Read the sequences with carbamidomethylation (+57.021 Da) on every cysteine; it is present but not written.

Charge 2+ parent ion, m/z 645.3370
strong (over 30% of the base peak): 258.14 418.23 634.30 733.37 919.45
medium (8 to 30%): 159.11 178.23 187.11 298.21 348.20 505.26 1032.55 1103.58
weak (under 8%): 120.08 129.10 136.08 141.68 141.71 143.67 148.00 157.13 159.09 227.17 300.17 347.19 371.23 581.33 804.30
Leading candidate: SVALWVEAMQR
Reliability: near certain, 99%
Elemental formula: C57H92N16O16S
Theoretical neutral mass: 1288.6598 Da
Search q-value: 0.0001
Measured neutral mass: 1288.659 Da
Order taken from the database: S1-V2, A8-R11
Peak labels:
159.09,immonium W
159.11,a2
187.11,b2
258.14,b3
300.17,internal-LW
371.23,b4
505.26,y4
634.30,y5
733.37,y6
919.45,y7
1032.55,y8
1103.58,y9

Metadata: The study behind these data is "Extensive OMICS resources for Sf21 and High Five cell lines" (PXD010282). The study covers Spodoptera frugiperda and Trichoplusia ni. The proteins had been digested by trypsin. Multiply charged fragments may be listed at their singly charged m/z, since the data were charge-deconvoluted.